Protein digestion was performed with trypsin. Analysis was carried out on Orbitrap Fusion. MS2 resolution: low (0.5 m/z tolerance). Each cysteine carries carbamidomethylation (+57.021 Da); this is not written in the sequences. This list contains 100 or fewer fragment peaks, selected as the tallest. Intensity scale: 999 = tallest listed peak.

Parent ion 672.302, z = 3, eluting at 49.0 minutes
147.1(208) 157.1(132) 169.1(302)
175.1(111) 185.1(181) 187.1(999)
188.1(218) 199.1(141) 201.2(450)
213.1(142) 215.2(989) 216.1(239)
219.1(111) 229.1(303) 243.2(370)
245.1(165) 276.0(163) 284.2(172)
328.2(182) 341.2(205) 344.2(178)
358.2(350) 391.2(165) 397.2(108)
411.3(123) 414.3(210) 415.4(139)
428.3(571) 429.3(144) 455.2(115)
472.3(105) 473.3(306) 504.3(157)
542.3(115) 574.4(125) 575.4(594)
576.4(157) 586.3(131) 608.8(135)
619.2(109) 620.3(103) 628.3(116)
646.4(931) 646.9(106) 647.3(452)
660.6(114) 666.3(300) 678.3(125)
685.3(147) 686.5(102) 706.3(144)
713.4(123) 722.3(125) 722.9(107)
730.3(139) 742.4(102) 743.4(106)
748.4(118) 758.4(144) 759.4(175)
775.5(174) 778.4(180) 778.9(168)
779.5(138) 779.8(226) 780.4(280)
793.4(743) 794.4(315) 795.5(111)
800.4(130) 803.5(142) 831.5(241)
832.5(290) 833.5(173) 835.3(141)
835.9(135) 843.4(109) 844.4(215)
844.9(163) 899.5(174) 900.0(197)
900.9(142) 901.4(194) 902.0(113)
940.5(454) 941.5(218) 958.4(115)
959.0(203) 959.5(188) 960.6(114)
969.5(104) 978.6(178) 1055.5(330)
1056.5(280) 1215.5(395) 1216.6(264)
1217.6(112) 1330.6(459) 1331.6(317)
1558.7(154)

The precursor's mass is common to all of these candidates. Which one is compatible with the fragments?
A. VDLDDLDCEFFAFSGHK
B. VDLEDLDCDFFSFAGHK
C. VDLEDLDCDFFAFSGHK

Candidate C. Totals of matched b and y ions: 14 for A, 21 for B and 23 for C.

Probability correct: 99%
Annotated peaks: y1 147.1, a2 187.1, b2 215.2, b4++ 229.1, y2 284.2, b3 328.2, y3 341.2, y4 428.3, y4 M+1 429.3, y5 575.4, y5 M+1 576.4, y6 646.4, b6 or b11++ 685.3, y12++ 722.3, y7-H2O 775.5, y13++ 779.8, y7 793.4, b7 800.4, y14++ 844.4, y8 940.5, y8 M+1 941.5, y16++ 958.4, y9 1055.5, y9 M+1 1056.5, y10 1215.5, y10 M+1 1216.6, y11 1330.6, y11 M+1 1331.6, y13 1558.7